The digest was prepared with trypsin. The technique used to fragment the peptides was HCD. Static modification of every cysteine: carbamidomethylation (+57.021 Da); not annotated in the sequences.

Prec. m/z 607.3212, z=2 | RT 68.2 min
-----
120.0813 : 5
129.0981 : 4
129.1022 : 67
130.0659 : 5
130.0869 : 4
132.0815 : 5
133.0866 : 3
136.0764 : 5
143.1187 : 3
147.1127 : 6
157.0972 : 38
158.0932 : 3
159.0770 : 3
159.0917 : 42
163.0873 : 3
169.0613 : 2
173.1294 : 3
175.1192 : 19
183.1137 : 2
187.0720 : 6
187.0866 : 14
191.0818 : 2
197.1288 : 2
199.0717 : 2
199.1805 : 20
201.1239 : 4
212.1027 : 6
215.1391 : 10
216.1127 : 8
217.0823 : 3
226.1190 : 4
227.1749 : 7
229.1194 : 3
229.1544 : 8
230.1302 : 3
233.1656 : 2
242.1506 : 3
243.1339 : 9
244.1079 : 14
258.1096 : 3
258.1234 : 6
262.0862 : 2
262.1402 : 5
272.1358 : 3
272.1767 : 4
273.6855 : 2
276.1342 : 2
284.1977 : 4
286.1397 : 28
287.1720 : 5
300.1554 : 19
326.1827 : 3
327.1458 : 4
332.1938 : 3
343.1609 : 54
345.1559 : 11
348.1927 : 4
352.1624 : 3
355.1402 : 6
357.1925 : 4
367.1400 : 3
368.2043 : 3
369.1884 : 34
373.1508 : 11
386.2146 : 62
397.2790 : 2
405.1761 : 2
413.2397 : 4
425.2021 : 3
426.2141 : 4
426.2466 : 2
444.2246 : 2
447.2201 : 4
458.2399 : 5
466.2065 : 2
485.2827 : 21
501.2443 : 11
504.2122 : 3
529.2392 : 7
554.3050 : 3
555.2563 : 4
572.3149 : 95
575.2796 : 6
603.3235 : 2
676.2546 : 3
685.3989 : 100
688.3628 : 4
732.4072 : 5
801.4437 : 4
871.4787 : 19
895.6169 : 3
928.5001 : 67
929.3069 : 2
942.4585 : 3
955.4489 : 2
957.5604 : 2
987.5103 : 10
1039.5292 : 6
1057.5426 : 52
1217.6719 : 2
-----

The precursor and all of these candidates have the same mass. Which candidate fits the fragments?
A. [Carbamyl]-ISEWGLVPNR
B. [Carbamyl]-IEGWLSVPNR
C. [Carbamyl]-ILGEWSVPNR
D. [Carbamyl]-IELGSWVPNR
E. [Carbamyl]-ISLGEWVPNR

Answer: B
Series b and y, matched ions: 6 for A, 13 for B, 8 for C, 8 for D and 6 for E.

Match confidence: very strong, 99%
Assigned peaks: 129.1022: a1+; 157.0972: b1+; 158.0932: y1-NH3+; 159.0770: internal EG-CO; 159.0917: immonium W; 169.0613: internal EG-H2O; 173.1294: internal LS-CO; 175.1192: y1+; 183.1137: internal LS-H2O; 187.0720: internal EG; 197.1288: internal VP; 201.1239: internal LS; 212.1027: internal PN; 216.1127: internal GW-CO; 244.1079: internal GW; 272.1358: y2-NH3+; 286.1397: b2+; 343.1609: b3+; 355.1402: internal EGW-H2O; 357.1925: internal GWL; 368.2043: y3-H2O+; 369.1884: y3-NH3+; 373.1508: internal EGW; 386.2146: y3+; 444.2246: internal GWLS; 485.2827: y4+; 501.2443: a4+; 529.2392: b4+; 554.3050: y5-H2O+; 572.3149: y5+; 685.3989: y6+; 871.4787: y7+; 928.5001: y8+; 1039.5292: b9+; 1057.5426: y9+